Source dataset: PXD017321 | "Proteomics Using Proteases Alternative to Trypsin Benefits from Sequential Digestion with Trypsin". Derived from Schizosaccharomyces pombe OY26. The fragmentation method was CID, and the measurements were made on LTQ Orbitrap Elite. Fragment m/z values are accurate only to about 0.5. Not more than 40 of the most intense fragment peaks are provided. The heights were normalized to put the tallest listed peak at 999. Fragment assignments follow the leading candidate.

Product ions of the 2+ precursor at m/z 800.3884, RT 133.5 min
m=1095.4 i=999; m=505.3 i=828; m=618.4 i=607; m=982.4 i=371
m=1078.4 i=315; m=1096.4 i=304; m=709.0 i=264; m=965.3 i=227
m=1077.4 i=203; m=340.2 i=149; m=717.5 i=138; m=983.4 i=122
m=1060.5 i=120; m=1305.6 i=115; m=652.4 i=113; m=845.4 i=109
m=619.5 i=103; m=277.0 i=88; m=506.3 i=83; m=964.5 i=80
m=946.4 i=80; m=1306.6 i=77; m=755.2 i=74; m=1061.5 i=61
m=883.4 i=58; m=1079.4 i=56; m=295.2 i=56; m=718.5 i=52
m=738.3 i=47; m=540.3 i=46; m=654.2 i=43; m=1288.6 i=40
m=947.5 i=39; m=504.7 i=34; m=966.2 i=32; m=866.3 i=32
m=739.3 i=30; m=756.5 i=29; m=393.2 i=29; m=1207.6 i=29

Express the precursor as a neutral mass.
1598.762 Da, the result of (m/z minus 1.00728) times 2.

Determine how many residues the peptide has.
Residues: 13.

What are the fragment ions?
[(1095.4, "b9"), (505.3, "y4"), (618.4, "y5"), (982.4, "b8"), (1078.4, "b9-NH3"), (1096.4, "b9 isotope"), (965.3, "b8-NH3"), (1077.4, "b9-H2O"), (717.5, "y6"), (983.4, "b8 isotope"), (1060.5, "y9"), (1305.6, "b11"), (845.4, "y7"), (619.5, "y5 isotope"), (277.0, "y2-H2O"), (506.3, "y4 isotope"), (964.5, "b8-H2O"), (946.4, "y8"), (1306.6, "b11 isotope"), (755.2, "b6"), (1061.5, "y9 isotope"), (883.4, "b7"), (1079.4, "b9-NH3 isotope"), (295.2, "y2"), (718.5, "y6 isotope"), (738.3, "b6-NH3"), (540.3, "b4"), (654.2, "b5"), (1288.6, "b11-NH3"), (947.5, "y8 isotope"), (966.2, "b8-NH3 isotope"), (866.3, "b7-NH3"), (393.2, "b3"), (1207.6, "y10")]

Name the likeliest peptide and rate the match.
DYNFNTQVLPIEF - firm

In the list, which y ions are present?
y2, y4, y5, y6, y7, y8, y9 and y10.

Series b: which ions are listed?
b3, b4, b5, b6, b7, b8, b9 and b11.